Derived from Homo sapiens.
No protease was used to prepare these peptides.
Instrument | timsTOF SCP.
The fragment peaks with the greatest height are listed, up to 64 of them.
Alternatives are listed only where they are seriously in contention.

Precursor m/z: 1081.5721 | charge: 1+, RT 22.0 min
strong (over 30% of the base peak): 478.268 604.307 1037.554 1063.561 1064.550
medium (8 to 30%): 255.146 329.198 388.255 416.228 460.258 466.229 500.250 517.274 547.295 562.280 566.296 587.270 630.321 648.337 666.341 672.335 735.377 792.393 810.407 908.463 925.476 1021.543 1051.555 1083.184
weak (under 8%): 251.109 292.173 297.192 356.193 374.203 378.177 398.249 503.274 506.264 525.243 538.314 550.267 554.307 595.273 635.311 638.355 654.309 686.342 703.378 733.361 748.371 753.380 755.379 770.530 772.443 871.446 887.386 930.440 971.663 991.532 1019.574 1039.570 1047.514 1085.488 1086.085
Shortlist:
- SYKVSTSGPR: high, 99%
Mods: none; Intensity explained: 50%; Bond coverage: 7 of 9; Taxon: Homo sapiens
Labelled peaks: 251.109: b2, 329.198: y3, 416.228: y4, 478.268: b4, 500.250: y5-NH3, 517.274: y5, 547.295: b5-H2O, 604.307: y6, 638.355: a6, 648.337: b6-H2O, 666.341: b6, 686.342: y7-NH3, 703.378: y7, 735.377: b7-H2O, 753.380: b7, 792.393: b8-H2O, 810.407: b8, 1063.561: prec-H2O, 1064.550: prec-NH3